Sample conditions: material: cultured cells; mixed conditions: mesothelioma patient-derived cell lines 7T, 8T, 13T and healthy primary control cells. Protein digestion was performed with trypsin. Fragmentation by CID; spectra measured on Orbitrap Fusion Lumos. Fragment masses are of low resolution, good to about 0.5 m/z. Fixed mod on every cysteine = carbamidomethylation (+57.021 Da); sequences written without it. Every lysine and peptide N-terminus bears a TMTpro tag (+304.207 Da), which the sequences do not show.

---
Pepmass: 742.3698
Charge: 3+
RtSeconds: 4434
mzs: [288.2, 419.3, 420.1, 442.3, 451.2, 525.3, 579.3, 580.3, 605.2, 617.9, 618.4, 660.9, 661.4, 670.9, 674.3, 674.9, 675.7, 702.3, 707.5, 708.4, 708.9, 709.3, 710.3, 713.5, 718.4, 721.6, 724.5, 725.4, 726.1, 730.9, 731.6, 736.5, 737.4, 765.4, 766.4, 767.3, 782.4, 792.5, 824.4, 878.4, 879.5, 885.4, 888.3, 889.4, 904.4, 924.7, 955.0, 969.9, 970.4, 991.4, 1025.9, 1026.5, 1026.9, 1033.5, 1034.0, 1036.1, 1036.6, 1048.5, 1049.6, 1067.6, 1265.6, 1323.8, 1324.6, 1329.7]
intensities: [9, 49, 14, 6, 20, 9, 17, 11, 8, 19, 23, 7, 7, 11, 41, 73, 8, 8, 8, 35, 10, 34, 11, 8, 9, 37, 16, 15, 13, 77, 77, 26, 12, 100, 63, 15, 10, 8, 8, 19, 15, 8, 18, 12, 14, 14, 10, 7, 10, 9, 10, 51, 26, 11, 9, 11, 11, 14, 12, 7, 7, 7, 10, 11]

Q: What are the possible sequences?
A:
- NPGYPQSEGLLGECMIR (confidence 99%)

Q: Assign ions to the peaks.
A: 765.4 -> y6+; 730.9 -> b11++; 766.4 -> y6+ iso1; 1026.5 -> b16++; 419.3 -> y3+ or b1+; 674.3 -> b10++; 708.4 -> y5+; 617.9 -> b9++; 878.4 -> y7+; 579.3 -> y4+; 1048.5 -> y9+ or b7+; 904.4 -> y16++ or b14++; 1329.7 -> b10-H2O+; 288.2 -> y2+; 718.4 -> b4-H2O+; 991.4 -> y8+; 969.9 -> b15++